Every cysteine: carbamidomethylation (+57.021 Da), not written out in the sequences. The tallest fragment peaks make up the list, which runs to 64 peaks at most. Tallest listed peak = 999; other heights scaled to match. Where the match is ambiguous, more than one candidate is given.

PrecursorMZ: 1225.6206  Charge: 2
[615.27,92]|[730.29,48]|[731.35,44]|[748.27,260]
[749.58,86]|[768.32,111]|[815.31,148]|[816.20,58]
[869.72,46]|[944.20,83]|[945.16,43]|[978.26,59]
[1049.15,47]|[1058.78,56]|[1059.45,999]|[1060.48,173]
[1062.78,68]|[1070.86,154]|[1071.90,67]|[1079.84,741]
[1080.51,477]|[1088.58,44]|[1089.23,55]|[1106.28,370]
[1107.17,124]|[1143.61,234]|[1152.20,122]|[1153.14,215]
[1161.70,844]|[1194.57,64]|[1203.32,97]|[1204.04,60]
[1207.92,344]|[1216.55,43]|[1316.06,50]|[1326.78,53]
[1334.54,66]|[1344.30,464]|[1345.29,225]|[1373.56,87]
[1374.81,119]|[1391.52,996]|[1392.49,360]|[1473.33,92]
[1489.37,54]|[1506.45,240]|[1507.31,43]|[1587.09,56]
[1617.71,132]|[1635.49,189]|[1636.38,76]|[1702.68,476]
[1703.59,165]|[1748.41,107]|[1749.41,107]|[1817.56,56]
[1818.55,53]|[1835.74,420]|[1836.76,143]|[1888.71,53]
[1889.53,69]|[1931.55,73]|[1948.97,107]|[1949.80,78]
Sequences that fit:
#1 KYPIISIEDGLDENDWEGTKK (prob. 90%)
Formula: C109H168N26O38
Error: +10.3 ppm
Share of listed intensity explained: 77%
Bond coverage: 12 of 20
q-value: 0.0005
Residues whose order the peaks leave open: P3-I4, L11-D12, E13-D15, E17-K21
Assigned peaks:
615.27: b5
730.29: y6-H2O
748.27: y6
815.31: b7
816.20: b7 isotope
944.20: b8
945.16: b8 isotope
1059.45: b9
1060.48: b9 isotope
1070.86: y19-H2O++
1079.84: y19++
1089.23: y9-NH3
1106.28: y9
1107.17: y9 isotope
1161.70: y20++
1203.32: y10-H2O
1216.55: precursor-H2O++
1334.54: y11
1344.30: b12
1345.29: b12 isotope
1373.56: y12-H2O
1391.52: y12
1392.49: y12 isotope
1489.37: y13-NH3
1506.45: y13
1507.31: y13 isotope
1635.49: y14
1636.38: y14 isotope
1702.68: b15
1703.59: b15 isotope
1748.41: y15
1749.41: y15 isotope
1817.56: y16-H2O
1818.55: y16-H2O isotope
1835.74: y16
1836.76: y16 isotope
1888.71: b16
1889.53: b16 isotope
1948.97: y17
1949.80: y17 isotope

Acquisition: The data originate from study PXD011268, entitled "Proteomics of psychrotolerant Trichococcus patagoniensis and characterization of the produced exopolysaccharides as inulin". The sample comes from Trichococcus patagoniensis. Recorded for this sample: strain: DSM 18806T; material: cells; treatment: growth at 30 °C; extract: French press lysate, in-gel tryptic digest; fraction: gel slice b. The proteins had been digested by trypsin. The fragmentation method was CID, and the measurements were made on LTQ Orbitrap. Fragment tolerance: 0.5 m/z.